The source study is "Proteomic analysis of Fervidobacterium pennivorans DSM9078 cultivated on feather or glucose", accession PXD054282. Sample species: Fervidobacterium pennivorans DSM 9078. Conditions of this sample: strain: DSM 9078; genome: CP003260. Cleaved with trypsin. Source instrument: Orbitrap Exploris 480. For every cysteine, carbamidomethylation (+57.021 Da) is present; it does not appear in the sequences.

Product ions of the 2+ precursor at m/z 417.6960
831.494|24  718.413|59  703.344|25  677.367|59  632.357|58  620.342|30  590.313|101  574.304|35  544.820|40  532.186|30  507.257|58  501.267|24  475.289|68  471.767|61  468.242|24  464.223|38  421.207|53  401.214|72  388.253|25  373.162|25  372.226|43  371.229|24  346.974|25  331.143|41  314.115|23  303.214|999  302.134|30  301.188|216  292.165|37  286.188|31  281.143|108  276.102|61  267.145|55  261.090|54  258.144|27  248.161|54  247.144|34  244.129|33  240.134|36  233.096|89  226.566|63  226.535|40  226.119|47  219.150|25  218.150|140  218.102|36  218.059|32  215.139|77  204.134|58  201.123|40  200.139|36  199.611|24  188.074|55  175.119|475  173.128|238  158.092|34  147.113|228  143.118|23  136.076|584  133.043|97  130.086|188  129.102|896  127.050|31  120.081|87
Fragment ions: {"y1": 147.113, "y2": 204.134, "y3": 301.188, "y4": 372.226, "y6": 574.304, "y7": 703.344, "b2": 261.090, "y1-H2O": 129.102, "y1-NH3": 130.086, "a2": 233.096}
Suggested sequence: MEMAAPGK [85%]
Mods: none; Precursor error: -0.1 ppm; Matched intensity: 28%